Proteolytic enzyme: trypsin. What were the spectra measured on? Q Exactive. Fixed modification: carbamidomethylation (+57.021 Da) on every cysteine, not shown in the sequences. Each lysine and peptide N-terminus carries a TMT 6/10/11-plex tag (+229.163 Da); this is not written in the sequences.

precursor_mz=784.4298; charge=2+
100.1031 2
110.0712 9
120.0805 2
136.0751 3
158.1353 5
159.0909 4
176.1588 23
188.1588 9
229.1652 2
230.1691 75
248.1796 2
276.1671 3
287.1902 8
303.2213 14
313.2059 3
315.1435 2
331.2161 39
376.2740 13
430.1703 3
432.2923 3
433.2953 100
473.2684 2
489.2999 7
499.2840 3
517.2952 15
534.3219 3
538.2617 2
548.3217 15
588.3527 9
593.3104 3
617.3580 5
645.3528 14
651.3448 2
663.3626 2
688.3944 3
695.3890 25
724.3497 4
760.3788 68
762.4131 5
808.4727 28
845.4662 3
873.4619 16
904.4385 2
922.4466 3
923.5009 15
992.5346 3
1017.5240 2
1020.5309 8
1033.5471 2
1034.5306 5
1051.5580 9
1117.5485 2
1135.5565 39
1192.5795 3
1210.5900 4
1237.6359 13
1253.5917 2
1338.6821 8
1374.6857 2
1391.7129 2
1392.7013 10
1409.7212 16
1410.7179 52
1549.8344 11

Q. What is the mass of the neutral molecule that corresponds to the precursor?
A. The neutral mass is 1566.845 Da, from (m/z − 1.00728) × 2.

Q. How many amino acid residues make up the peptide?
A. Length: 9 residues.

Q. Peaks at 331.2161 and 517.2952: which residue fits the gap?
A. A gap of 186.0791 fits tryptophan (W), residue mass 186.0793.

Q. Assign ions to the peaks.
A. y1 +K (376.2740); y2 +G (433.2953); y3 +D (548.3217); y4 +F (695.3890); y5 +I (808.4727); y6 +D (923.5009); y7 +Q (1051.5580); y8 +W (1237.6359); b1 +T (331.2161); b2 +W (517.2952); b3 +Q (645.3528); b4 +D (760.3788); b5 +I (873.4619); b6 +F (1020.5309); b7 +D (1135.5565); b8 +G (1192.5795); y7-H2O (1033.5471); y7-NH3 (1034.5306); b2-H2O (499.2840); b7-H2O (1117.5485); a1 (303.2213); a2 (489.2999); a3 (617.3580); a5 (845.4662); a6 (992.5346); int. WQ (315.1435); int. WQD (430.1703); imm. F (120.0805); imm. W (159.0909); intact tag (230.1691)

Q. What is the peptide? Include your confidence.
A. TWQDIFDGK (prob. 0.99)

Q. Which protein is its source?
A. ADF-H domain-containing protein (NEMVEDRAFT_v1g223980, A7T8Z0), residues 15 to 23.